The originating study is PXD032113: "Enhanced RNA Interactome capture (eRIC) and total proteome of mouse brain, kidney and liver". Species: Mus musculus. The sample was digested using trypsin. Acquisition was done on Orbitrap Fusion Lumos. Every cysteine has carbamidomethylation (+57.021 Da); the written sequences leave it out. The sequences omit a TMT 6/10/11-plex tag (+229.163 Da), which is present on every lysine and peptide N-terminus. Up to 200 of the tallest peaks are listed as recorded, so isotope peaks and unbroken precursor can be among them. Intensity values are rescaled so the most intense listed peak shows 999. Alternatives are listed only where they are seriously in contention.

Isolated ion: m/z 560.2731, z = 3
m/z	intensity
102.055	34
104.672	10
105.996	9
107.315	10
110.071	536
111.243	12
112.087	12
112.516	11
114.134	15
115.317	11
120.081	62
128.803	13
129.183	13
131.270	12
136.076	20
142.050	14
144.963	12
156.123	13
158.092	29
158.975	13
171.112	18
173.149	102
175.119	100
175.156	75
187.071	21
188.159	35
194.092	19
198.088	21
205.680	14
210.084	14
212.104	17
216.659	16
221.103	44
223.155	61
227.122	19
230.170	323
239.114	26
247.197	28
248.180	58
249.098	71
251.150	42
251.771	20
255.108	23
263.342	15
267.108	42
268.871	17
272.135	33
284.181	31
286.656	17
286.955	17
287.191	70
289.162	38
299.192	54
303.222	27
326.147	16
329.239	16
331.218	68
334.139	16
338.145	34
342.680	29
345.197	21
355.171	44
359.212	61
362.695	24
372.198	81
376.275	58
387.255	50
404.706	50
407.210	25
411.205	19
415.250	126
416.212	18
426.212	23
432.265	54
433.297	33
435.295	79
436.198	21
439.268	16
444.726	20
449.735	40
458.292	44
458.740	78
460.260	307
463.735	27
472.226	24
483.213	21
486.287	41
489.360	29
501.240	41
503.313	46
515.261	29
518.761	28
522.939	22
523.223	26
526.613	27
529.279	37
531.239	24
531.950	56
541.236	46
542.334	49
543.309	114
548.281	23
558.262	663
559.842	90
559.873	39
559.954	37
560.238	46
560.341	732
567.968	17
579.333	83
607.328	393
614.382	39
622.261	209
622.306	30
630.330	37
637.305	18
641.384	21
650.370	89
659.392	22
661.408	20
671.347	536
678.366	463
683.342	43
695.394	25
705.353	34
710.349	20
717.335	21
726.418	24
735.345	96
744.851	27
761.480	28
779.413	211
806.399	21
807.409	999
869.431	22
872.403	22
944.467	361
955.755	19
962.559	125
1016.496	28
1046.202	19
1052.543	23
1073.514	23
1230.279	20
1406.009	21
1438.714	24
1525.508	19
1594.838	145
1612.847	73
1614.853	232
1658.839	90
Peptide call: TEFAEHLGEM[Oxidation]NR
ID confidence: high, 99%
Competing matches: none found
Modified residues: oxidation on M10
Formula: C68[13C]4H112N19[15N]O24S
Precursor mass error: -0.5 ppm
Matched intensity: 58%
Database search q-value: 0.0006
Protein match: Nesprin-2 (Syne2, Q6ZWQ0)
Protein positions: 5124-5135
Neutral mass: 1677.797 Da
Residues the ladder does not order: G8-E9
Annotation: 102.055 (immonium E) | 110.071 (immonium H) | 112.087 (immonium R-NH3) | 120.081 (immonium F) | 158.092 (y1-NH3) | 171.112 (int(LG)) | 175.119 (y1) | 187.071 (int(GE)) | 223.155 (int(HL-CO)) | 230.170 (whole tag) | 239.114 (int(EH-CO)) | 249.098 (int(EH-H2O)) | 251.150 (int(HL)) | 267.108 (int(EH)) | 272.135 (y2-NH3) | 289.162 (y2) | 303.222 (a1) | 331.218 (b1) | 338.145 (int(AEH)) | 372.198 (y3-CH4SO) | 432.265 (a2) | 436.198 (y3) | 460.260 (b2) | 463.735 (b6-H2O 2+) | 501.240 (y4-CH4SO) | 529.279 (b7 2+) | 558.262 (y5-CH4SO) | 579.333 (a3) | 607.328 (b3) | 622.261 (y5) | 622.306 (b9 2+) | 650.370 (a4) | 671.347 (y6-CH4SO) | 678.366 (b4) | 717.335 (y6-H2O) | 735.345 (y6) | 779.413 (a5) | 807.409 (b5) | 872.403 (y7) | 944.467 (b6)